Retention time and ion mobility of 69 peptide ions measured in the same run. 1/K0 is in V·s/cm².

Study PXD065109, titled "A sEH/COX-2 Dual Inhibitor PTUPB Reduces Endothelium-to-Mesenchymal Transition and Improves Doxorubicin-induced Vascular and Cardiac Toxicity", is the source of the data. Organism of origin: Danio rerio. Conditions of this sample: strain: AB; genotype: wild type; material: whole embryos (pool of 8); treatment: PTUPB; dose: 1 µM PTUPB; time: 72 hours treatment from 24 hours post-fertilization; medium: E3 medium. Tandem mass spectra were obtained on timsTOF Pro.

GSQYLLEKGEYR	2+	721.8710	62.9	0.991
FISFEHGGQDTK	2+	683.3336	28.8	0.941
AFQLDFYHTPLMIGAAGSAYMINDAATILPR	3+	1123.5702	68.4	1.311
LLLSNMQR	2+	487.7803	33.3	0.809
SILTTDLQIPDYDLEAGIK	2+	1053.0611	67.4	1.169
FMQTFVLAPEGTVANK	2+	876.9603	67.0	1.070
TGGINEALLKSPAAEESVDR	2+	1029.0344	64.5	1.142
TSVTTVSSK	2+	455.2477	18.5	0.762
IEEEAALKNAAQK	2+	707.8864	24.5	0.993
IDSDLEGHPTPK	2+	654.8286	23.2	0.934
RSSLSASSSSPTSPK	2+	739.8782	19.5	0.986
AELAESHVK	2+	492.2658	18.8	0.818
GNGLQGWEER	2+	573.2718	29.6	0.841
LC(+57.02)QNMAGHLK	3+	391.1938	23.1	0.695
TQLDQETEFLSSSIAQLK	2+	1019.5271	66.5	1.166
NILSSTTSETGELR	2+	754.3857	54.3	0.970
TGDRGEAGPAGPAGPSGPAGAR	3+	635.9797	22.0	0.797
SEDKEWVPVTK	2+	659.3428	28.4	0.901
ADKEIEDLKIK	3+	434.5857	27.7	0.731
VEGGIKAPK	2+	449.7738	19.9	0.784
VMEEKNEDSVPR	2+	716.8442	21.0	0.966
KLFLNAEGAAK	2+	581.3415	28.8	0.917
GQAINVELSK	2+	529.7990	29.8	0.822
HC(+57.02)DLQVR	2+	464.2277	20.0	0.787
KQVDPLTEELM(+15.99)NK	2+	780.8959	63.5	1.000
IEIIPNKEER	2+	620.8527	28.4	0.911
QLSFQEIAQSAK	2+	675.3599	58.0	0.981
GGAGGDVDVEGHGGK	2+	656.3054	18.8	0.935
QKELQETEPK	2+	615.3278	18.6	0.903
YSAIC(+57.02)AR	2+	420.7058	21.8	0.765
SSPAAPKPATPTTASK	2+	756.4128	21.2	1.007
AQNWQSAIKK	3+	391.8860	25.2	0.669
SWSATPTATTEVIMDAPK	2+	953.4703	59.9	1.123
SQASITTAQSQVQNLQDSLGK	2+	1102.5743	53.0	1.200
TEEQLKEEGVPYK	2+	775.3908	58.0	0.995
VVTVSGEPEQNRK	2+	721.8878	20.8	0.946
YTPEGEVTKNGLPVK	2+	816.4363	61.7	1.041
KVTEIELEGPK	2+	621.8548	29.6	0.893
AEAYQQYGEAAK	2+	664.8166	23.3	0.931
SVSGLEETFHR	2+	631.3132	63.4	0.906
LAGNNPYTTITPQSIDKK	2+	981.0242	62.5	1.149
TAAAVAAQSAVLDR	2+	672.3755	50.5	0.931
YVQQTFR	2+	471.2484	23.4	0.783
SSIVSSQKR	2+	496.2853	16.2	0.868
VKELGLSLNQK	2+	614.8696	31.6	0.900
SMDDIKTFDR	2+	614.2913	29.3	0.912
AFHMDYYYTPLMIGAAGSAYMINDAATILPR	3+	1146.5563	68.4	1.064
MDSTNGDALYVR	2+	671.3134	29.7	0.930
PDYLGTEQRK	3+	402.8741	22.2	0.720
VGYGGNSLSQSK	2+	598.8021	22.9	0.861
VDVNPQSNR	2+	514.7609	19.8	0.831
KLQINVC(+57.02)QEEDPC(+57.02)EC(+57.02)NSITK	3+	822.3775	61.7	0.907
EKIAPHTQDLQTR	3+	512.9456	21.7	0.835
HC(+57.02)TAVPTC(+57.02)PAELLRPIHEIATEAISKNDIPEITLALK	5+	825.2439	69.6	1.014
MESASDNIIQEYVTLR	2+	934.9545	66.5	1.097
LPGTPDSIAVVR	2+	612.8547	57.5	0.880
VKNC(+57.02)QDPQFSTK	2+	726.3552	20.8	0.956
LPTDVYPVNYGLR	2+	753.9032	61.4	0.988
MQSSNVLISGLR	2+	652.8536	60.1	0.944
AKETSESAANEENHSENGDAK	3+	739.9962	16.1	0.828
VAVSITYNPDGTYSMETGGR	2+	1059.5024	54.9	1.132
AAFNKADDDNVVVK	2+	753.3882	26.1	1.017
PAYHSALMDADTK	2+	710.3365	26.7	0.948
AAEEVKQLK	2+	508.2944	19.5	0.827
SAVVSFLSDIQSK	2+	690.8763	67.4	0.929
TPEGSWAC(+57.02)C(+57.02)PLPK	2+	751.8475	54.2	0.966
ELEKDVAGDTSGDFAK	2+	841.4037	57.7	1.056
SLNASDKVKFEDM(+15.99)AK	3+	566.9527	25.6	0.819
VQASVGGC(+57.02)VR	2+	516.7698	22.0	0.809